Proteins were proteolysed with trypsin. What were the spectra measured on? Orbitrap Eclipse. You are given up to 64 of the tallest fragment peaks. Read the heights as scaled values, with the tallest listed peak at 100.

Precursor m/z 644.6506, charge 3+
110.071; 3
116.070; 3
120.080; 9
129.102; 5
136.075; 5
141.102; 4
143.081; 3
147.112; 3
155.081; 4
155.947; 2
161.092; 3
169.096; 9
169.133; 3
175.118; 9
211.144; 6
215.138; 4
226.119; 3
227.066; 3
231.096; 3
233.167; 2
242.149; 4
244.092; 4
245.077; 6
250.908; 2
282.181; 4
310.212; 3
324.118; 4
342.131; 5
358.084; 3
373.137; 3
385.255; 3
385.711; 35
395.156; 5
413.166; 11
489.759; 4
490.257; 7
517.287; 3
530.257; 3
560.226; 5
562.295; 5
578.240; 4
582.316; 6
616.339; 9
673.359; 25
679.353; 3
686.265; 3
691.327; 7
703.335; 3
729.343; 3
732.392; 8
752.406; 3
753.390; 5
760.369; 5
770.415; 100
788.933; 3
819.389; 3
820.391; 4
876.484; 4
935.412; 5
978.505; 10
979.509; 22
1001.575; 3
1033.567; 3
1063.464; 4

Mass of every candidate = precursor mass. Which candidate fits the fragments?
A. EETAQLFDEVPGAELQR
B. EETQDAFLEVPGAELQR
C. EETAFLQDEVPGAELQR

Choose C, EETAFLQDEVPGAELQR. b and y ions matched: 7 for A, 6 for B and 9 for C.

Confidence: secure
Ions assigned:
175.118 → y1
616.339 → y5
673.359 → y6
770.415 → y7
385.711 → y7(2+)
578.240 → b5
691.327 → b6
819.389 → b7
1063.464 → b9
752.406 → y7-18
753.390 → y7-17
342.131 → b3-18
413.166 → b4-18
560.226 → b5-18
231.096 → a2
155.081 → internal PG
226.119 → internal PGA
227.066 → internal DE-18
242.149 → internal LQ
244.092 → internal QD
245.077 → internal DE
120.080 → immonium F
820.391 → b7 iso1